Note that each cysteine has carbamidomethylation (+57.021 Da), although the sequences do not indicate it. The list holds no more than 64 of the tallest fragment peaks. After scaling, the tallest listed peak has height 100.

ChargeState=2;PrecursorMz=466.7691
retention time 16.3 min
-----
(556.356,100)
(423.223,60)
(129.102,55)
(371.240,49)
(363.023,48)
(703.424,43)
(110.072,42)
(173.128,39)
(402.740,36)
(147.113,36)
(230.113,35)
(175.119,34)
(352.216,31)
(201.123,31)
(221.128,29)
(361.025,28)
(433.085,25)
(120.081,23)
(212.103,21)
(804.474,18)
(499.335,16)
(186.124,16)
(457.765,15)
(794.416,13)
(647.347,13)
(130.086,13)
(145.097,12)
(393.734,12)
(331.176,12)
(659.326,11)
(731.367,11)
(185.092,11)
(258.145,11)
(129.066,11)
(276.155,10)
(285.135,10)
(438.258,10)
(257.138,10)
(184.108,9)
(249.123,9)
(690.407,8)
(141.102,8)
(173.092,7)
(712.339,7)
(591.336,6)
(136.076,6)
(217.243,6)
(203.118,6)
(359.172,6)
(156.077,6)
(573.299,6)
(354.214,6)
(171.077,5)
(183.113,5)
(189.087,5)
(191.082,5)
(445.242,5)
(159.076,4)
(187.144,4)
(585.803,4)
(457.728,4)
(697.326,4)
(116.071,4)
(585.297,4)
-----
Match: GATFGKPVR
Estimated confidence: secure, 99%
Alternatives: none found
Mods: none
Precursor error: -0.3 ppm
Intensity explained: 47%
Backbone bonds with an ion: 7 of 8
Protein: Ribosomal protein L15 (A0A0F7SEZ5)
Protein's organism: Phaffia rhodozyma
Measured neutral mass: 931.524 Da
Order not fixed by the main ion series: P7-V8
Annotation:
-----
(556.356,100) (y5)
(423.223,60) (unassigned)
(129.102,55) (unassigned)
(371.240,49) (y3)
(363.023,48) (unassigned)
(703.424,43) (y6)
(110.072,42) (unassigned)
(173.128,39) (unassigned)
(402.740,36) (y7²⁺)
(147.113,36) (unassigned)
(230.113,35) (b3)
(175.119,34) (y1)
(352.216,31) (y6²⁺)
(201.123,31) (unassigned)
(221.128,29) (int. TF-CO)
(361.025,28) (unassigned)
(433.085,25) (unassigned)
(120.081,23) (imm(F))
(212.103,21) (b3-H2O)
(804.474,18) (y7)
(499.335,16) (y4)
(186.124,16) (int. GK)
(457.765,15) (precursor-H2O²⁺)
(794.416,13) (unassigned)
(647.347,13) (unassigned)
(130.086,13) (unassigned)
(145.097,12) (int. AT-CO)
(393.734,12) (y7-H2O²⁺)
(331.176,12) (unassigned)
(659.326,11) (unassigned)
(731.367,11) (unassigned)
(185.092,11) (unassigned)
(258.145,11) (unassigned)
(129.066,11) (b2)
(276.155,10) (unassigned)
(285.135,10) (unassigned)
(438.258,10) (y8²⁺)
(257.138,10) (unassigned)
(184.108,9) (unassigned)
(249.123,9) (int. TF)
(690.407,8) (unassigned)
(141.102,8) (unassigned)
(173.092,7) (int. AT)
(712.339,7) (unassigned)
(591.336,6) (unassigned)
(136.076,6) (unassigned)
(217.243,6) (unassigned)
(203.118,6) (unassigned)
(359.172,6) (b4-H2O)
(156.077,6) (unassigned)
(573.299,6) (unassigned)
(354.214,6) (y3-NH3)
(171.077,5) (unassigned)
(183.113,5) (unassigned)
(189.087,5) (unassigned)
(191.082,5) (unassigned)
(445.242,5) (unassigned)
(159.076,4) (unassigned)
(187.144,4) (unassigned)
(585.803,4) (unassigned)
(457.728,4) (unassigned)
(697.326,4) (unassigned)
(116.071,4) (unassigned)
(585.297,4) (unassigned)
-----

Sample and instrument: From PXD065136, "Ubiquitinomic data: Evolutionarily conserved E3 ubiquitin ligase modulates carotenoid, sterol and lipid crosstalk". Source organism: Phaffia rhodozyma. Proteins were digested with trypsin. Which instrument and fragmentation? Q Exactive HF-X and HCD.